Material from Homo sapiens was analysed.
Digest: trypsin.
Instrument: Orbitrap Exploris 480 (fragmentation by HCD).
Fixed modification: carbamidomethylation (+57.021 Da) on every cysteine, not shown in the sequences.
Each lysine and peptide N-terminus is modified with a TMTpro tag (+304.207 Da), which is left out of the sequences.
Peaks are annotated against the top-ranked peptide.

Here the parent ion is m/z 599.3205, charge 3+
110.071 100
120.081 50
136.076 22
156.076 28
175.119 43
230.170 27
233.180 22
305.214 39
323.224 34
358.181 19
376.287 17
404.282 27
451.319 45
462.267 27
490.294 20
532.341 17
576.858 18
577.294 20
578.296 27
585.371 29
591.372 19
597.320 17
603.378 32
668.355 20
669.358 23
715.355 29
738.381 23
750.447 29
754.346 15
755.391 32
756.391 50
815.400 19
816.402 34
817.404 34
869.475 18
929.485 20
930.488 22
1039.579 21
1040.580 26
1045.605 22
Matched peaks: immonium H (110.071); immonium Y (136.076); y1 (175.119); whole tag (305.214); y4 (462.267); y5 (577.294); b2 (597.320); b3 (668.355); b4 (755.391); y7 (815.400)
Best hit: YEASILTHDSSIR
P(correct): 99%
Modified residues: only the fixed ones
Elemental formula: C72[13C]7H127N19[15N]2O26
Monoisotopic mass: 1794.9437 Da
Mass error: -2.2 ppm
Matched intensity: 30%
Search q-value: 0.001
Precursor neutral mass: 1794.940 Da